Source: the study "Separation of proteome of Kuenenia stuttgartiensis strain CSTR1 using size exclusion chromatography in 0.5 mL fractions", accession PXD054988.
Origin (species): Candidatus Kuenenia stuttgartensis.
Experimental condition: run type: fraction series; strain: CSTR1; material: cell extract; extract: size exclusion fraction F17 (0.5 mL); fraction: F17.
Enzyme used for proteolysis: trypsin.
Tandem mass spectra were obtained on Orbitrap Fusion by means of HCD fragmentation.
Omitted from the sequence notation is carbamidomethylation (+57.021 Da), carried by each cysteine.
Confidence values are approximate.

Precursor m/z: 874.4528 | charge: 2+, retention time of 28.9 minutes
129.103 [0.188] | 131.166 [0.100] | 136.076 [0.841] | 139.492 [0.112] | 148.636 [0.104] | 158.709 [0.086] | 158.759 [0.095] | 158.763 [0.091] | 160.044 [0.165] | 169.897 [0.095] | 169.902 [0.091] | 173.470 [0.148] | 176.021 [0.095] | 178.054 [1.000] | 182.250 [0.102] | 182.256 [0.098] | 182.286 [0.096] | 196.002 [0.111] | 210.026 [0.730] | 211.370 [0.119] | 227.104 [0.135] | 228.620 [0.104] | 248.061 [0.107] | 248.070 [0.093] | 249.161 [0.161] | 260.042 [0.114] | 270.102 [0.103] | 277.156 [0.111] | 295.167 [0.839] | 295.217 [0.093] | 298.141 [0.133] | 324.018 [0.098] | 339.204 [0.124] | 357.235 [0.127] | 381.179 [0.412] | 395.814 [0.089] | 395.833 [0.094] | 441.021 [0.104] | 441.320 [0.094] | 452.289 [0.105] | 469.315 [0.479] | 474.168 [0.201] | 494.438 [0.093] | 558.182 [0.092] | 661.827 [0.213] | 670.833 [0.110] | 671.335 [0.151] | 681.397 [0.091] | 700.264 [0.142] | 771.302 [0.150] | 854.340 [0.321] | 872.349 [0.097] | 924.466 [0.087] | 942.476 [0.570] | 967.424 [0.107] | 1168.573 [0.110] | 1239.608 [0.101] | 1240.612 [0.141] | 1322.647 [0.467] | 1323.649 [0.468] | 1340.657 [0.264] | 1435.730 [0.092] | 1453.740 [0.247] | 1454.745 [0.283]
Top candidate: KINLPDCTPEATIYL - firm
PTMs: only the fixed ones
Calculated mass: 1746.8862 Da
Mass error: +2.8 ppm
Source protein: LL-diaminopimelate aminotransferase (dapC, Q1Q3U7)
Protein positions: 308-322
Protein's organism: Kuenenia stuttgartiensis
Cleavage: one end was not made by the enzyme
Stretches of unproven order: K1-L4, P5-D6, C7-T8, P9-E10, Y14-L15
Marked peaks: imm(Y) at 136.076, int PE at 227.104, y2-H2O at 277.156, y2 at 295.167, int PEA at 298.141, b3-NH3 at 339.204, a4 at 441.320, b4-NH3 at 452.289, b4 at 469.315, int PDCT at 474.168, b12-H2O++ at 661.827, b12++ at 670.833, b12++ iso1 at 671.335, b6 at 681.397, int PDCTPE at 700.264, b8-H2O at 924.466, b8 at 942.476, b10 at 1168.573, b11 at 1239.608, b11 iso1 at 1240.612, b12-H2O at 1322.647, b12-H2O iso1 at 1323.649, b12 at 1340.657, b13-H2O at 1435.730, b13 at 1453.740, b13 iso1 at 1454.745